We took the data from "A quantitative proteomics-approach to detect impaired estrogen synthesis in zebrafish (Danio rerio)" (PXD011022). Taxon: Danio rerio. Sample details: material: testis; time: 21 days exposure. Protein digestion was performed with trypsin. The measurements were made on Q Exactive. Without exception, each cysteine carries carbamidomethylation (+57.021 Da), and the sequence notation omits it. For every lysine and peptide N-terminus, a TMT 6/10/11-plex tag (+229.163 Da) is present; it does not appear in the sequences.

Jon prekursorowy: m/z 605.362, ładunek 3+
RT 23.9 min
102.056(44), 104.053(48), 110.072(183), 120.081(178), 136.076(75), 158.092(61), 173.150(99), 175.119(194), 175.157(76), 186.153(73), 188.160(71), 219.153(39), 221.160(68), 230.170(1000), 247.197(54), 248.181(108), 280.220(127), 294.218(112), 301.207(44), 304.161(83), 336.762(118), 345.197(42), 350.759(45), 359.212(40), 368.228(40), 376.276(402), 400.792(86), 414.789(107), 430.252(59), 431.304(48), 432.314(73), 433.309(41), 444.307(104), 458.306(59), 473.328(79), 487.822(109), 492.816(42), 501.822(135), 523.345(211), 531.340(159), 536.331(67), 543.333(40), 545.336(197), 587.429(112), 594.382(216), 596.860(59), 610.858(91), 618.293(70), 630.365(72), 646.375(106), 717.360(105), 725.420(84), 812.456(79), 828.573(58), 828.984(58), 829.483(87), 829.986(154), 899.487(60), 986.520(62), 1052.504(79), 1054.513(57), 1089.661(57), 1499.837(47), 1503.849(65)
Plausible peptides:
  KIQSSSMAFK [0.99]
Modifications: only the fixed ones | Intensity explained: 52% | Bond coverage: 9 of 9 | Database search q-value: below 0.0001 | Observed mass: 1813.064 Da | Residues whose order the peaks leave open: none
Marked peaks:
102.056(44) [?], 104.053(48) [imm M], 110.072(183) [?], 120.081(178) [imm F], 136.076(75) [?], 158.092(61) [?], 173.150(99) [?], 175.119(194) [?], 175.157(76) [?], 186.153(73) [?], 188.160(71) [?], 219.153(39) [?], 221.160(68) [?], 230.170(1000) [cleaved tag], 247.197(54) [?], 248.181(108) [?], 280.220(127) [?], 294.218(112) [b1++], 301.207(44) [?], 304.161(83) [?], 336.762(118) [?], 345.197(42) [?], 350.759(45) [b2++], 359.212(40) [?], 368.228(40) [?], 376.276(402) [y1], 400.792(86) [?], 414.789(107) [b3++], 430.252(59) [?], 431.304(48) [?], 432.314(73) [?], 433.309(41) [?], 444.307(104) [?], 458.306(59) [b4++], 473.328(79) [?], 487.822(109) [?], 492.816(42) [b5-H2O++], 501.822(135) [b5++], 523.345(211) [y2], 531.340(159) [?], 536.331(67) [b6-H2O++], 543.333(40) [?], 545.336(197) [b6++], 587.429(112) [b1], 594.382(216) [y3], 596.860(59) [?], 610.858(91) [b7++], 618.293(70) [?], 630.365(72) [?], 646.375(106) [b8++], 717.360(105) [?], 725.420(84) [y4], 812.456(79) [y5], 828.573(58) [b3], 828.984(58) [?], 829.483(87) [?], 829.986(154) [?], 899.487(60) [y6], 986.520(62) [y7], 1052.504(79) [?], 1054.513(57) [?], 1089.661(57) [b6], 1499.837(47) [?], 1503.849(65) [?]